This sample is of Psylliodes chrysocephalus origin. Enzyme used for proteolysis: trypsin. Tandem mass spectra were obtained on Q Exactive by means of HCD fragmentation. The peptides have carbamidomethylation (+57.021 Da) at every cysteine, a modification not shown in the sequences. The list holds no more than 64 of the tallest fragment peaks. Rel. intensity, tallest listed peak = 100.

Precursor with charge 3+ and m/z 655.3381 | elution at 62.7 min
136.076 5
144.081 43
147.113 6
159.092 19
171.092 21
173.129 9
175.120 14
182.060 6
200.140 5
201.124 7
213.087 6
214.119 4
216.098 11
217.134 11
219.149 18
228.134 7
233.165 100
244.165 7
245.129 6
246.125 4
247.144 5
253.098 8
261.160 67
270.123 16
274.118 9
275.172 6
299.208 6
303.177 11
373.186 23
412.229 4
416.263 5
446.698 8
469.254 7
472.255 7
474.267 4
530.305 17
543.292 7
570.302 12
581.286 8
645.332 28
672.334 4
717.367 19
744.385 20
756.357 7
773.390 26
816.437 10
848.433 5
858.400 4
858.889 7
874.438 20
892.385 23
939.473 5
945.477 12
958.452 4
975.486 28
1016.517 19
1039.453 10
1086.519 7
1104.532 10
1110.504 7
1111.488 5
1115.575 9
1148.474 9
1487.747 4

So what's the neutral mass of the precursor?
(m/z − 1.00728) × 3 = 1962.992 Da.

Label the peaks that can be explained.
* 175.120 = y1
* 303.177 = y2
* 416.263 = y3
* 530.305 = y4
* 645.332 = y5
* 773.390 = y6
* 874.438 = y7
* 975.486 = y8
* 1104.532 = y9
* 261.160 = b2
* 474.267 = b5
* 756.357 = y6-NH3
* 958.452 = y8-NH3
* 1086.519 = y9-H2O
* 233.165 = a2
* 173.129 = int. LS-CO
* 200.140 = int. NL-CO
* 201.124 = int. LS
* 214.119 = int. VGG
* 219.149 = int. FV-CO
* 228.134 = int. NL
* 246.125 = int. SW-CO
* 247.144 = int. FV
* 274.118 = int. SW
* 159.092 = immonium W

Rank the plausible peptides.
1. LFVGGLSWETTQDNLQR (prob. 90%)

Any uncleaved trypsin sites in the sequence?
No missed sites.

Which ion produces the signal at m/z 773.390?
m/z 773.390 corresponds to y6, i.e. the last 6 residues (QDNLQR), charge 1+.

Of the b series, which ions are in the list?
b2 and b5.